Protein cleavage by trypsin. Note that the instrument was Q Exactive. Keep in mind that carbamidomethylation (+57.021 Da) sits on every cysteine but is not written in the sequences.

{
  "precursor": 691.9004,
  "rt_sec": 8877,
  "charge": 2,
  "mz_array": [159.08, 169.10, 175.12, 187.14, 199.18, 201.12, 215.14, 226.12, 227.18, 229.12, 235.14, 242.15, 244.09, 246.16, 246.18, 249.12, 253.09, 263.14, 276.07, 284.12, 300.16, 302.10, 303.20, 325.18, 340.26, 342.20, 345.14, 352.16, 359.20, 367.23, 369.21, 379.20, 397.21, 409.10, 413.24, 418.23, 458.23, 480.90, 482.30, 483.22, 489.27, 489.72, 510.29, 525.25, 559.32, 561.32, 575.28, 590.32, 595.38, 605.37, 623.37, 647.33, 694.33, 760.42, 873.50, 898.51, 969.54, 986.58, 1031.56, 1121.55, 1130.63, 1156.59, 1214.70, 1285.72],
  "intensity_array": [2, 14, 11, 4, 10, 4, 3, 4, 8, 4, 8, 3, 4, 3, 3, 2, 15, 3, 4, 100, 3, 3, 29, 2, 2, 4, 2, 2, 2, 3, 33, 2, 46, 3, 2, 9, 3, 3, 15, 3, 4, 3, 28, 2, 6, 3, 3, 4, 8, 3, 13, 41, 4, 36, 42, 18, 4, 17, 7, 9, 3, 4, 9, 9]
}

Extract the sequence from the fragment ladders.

Precursor m/z 691.9004, charge 2+, neutral mass 1381.786 Da.

Stepping through the y ions from the C-terminus, beginning from water plus a proton (19.018):
y2 246.18: +227.16 = a mass that would fit K + V
y3 303.20: +57.02 = G
y4 418.23: +115.03 = D
y5 489.27: +71.04 = A
y6 590.32: +101.05 = T
y7 647.33: +57.01 = G
y8 760.42: +113.09 = L/I
y9 873.50: +113.08 = L/I
y10 986.58: +113.08 = L/I
y12 1214.70: +228.12 = a mass that would fit D + L/I, or E + V
Intact peptide (MH+) less the final y ion: 168.09 = a mass that would fit A + P

b-ion ladder, read starting at the N-terminus, from a single proton (1.007):
b2 169.10: +168.09 = a mass that would fit A + P
b3 284.12: +115.02 = D
b4 397.21: +113.09 = L/I
b5 510.29: +113.08 = L/I
b6 623.37: +113.08 = L/I

That gives (168.09 Da)DLLLLGTADG(227.16 Da); these steps do not settle the rest. Mass does not tell L from I, so L stands for either.

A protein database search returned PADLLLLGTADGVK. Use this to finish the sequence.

Gap 168.09 -> PA (168.090)
Gap 227.16 -> VK (227.163)
Calculated mass 1381.782 Da; observed 1381.786 Da.

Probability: 99%
Peak assignments: 159.08 (int(GT)), 169.10 (b2), 199.18 (int(LL-28)), 201.12 (int(DL-28)), 227.18 (int(LL)), 229.12 (int(DL)), 244.09 (int(ADG)), 246.18 (y2), 284.12 (b3), 300.16 (int(ADL)), 303.20 (y3), 342.20 (int(DLL)), 369.21 (a4), 379.20 (b4-18), 397.21 (b4), 413.24 (int(ADLL)), 418.23 (y4), 482.30 (a5), 489.27 (y5), 510.29 (b5), 590.32 (y6), 595.38 (a6), 605.37 (b6-18), 623.37 (b6), 647.33 (y7), 760.42 (y8), 873.50 (y9), 986.58 (y10), 1214.70 (y12)